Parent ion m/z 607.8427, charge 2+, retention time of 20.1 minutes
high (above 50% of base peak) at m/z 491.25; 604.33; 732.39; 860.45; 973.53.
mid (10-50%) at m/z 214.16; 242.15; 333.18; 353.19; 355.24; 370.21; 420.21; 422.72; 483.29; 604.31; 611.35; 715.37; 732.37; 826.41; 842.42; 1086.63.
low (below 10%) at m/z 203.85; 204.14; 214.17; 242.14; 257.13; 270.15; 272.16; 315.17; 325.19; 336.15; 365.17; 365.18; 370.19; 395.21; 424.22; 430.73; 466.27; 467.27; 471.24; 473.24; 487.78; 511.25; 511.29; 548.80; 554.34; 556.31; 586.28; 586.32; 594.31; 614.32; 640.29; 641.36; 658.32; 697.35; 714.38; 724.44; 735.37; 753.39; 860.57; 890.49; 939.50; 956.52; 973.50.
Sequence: [+57.0215]-ALLQQIASEGK
Assignment confidence: leaning, 70%
Close rivals: anything else (doubtful, 30%)
Labelled peaks:
973.53	y9
732.39	y7
491.25	y5
860.45	y8
604.33	y6
715.37	y7-NH3
242.15	b2
420.21	y4
483.29	b4
370.21	internal LQQ
355.24	b3
333.18	y3
611.35	b5
956.52	y9-NH3
714.38	y7-H2O
257.13	internal QQ
586.32	y6-H2O
473.24	y5-H2O
724.44	b6
466.27	b4-NH3
430.73	y8++

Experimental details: The sample was digested using trypsin. The experiment used timsTOF Pro as its mass spectrometer.